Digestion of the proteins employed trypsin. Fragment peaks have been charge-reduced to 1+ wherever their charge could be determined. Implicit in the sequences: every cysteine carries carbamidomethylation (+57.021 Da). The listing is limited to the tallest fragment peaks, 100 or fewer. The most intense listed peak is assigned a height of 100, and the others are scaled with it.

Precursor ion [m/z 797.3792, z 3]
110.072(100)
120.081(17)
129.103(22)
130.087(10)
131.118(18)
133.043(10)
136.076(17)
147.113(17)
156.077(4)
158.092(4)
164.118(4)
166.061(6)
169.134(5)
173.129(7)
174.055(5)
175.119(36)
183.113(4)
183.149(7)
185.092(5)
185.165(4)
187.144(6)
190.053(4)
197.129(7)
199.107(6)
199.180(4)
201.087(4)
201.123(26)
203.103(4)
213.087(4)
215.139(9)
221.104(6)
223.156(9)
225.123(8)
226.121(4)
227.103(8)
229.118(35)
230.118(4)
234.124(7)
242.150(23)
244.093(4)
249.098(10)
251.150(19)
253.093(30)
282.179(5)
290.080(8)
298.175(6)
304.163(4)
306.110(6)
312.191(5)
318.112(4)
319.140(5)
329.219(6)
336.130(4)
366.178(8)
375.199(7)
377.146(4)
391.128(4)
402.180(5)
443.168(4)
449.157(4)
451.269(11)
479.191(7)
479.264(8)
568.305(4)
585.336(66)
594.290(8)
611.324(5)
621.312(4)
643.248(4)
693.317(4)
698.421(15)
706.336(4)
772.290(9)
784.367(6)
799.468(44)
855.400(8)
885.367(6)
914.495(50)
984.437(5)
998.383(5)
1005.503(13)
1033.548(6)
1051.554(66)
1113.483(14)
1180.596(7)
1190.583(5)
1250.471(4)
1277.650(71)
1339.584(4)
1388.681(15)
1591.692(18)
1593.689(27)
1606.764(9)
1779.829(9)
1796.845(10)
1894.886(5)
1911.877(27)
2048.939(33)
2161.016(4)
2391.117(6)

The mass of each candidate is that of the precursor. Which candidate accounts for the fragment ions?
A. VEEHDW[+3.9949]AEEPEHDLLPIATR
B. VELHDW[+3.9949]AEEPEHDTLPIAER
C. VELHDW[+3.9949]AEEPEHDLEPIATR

B, VELHDW[+3.9949]AEEPEHDTLPIAER. b and y ions matched: 2 for A, 22 for B and 19 for C.

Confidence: strong
Fragment annotation:
m/z 110.07: imm(H)
m/z 158.09: y1-NH3
m/z 175.12: y1
m/z 187.14: int(TL-CO)
m/z 197.13: int(TL-H2O)
m/z 199.11: int(EP-CO)
m/z 201.09: int(AE)
m/z 201.12: a2
m/z 215.14: int(TL)
m/z 223.16: int(LH-CO)
m/z 227.10: int(EP)
m/z 229.12: b2
m/z 251.15: int(LH)
m/z 253.09: int(HD)
m/z 282.18: int(PIA)
m/z 304.16: y2
m/z 306.11: int(DW[+3.9949])
m/z 312.19: int(TLP)
m/z 366.18: int(LHD)
m/z 375.20: y3
m/z 377.15: int(DW[+3.9949]A)
m/z 443.17: int(HDW[+3.9949])
m/z 451.27: a4
m/z 479.19: int(PEHD)
m/z 479.26: b4
m/z 568.31: y5-NH3
m/z 585.34: y5
m/z 594.29: b5
m/z 693.32: int(PEHDTL)
m/z 698.42: y6
m/z 784.37: b6
m/z 799.47: y7
m/z 855.40: b7
m/z 914.50: y8
m/z 984.44: b8
m/z 1033.55: y9-H2O
m/z 1051.55: y9
m/z 1113.48: b9
m/z 1180.60: y10
m/z 1277.65: y11
m/z 1339.58: b11
m/z 1388.68: y12-H2O
m/z 1606.76: y14
m/z 1779.83: y15-NH3
m/z 1796.85: y15
m/z 1911.88: y16
m/z 2048.94: y17